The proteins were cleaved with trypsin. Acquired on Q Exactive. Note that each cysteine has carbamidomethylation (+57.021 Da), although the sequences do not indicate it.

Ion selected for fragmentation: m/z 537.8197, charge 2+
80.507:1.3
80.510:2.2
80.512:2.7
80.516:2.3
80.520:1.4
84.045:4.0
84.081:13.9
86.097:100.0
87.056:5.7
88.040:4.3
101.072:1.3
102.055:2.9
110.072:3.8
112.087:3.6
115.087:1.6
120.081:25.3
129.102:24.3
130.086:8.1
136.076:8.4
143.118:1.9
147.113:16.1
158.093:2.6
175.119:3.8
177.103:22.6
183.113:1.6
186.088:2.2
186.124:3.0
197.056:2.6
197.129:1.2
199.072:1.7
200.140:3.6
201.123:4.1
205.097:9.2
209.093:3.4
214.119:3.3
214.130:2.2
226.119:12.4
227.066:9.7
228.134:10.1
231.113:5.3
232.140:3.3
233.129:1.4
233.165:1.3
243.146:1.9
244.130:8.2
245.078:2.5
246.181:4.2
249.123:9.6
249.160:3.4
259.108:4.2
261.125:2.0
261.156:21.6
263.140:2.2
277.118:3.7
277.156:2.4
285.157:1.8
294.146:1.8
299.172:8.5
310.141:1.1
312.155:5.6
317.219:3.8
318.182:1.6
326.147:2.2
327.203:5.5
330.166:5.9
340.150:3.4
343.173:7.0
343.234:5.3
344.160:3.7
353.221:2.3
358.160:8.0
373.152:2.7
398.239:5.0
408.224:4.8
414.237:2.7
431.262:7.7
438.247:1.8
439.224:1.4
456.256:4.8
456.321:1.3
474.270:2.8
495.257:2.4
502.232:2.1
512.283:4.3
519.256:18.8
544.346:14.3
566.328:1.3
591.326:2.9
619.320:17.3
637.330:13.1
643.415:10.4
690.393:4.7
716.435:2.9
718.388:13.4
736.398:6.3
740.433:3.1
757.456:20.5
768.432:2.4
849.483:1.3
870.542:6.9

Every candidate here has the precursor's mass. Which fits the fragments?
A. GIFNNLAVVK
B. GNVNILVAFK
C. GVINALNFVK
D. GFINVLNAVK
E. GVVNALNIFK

D = GFINVLNAVK. Matches (b and y ions) = 5 for A, 1 for B, 2 for C, 10 for D and 2 for E.

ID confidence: 99%
Peak annotations: 84.081 -> imm K-NH3 | 86.097 -> imm L/I | 87.056 -> imm N | 120.081 -> imm F | 129.102 -> y1-H2O+ | 130.086 -> y1-NH3+ | 147.113 -> y1+ | 177.103 -> a2+ | 205.097 -> b2+ | 246.181 -> y2+ | 285.157 -> int(NAV) | 299.172 -> int(LNA) | 317.219 -> y3+ | 318.182 -> b3+ | 327.203 -> int(INV) | 398.239 -> int(VLNA) | 414.237 -> y4-NH3+ | 431.262 -> y4+ | 474.270 -> int(FINV) | 544.346 -> y5+ | 643.415 -> y6+ | 740.433 -> y7-NH3+ | 757.456 -> y7+ | 870.542 -> y8+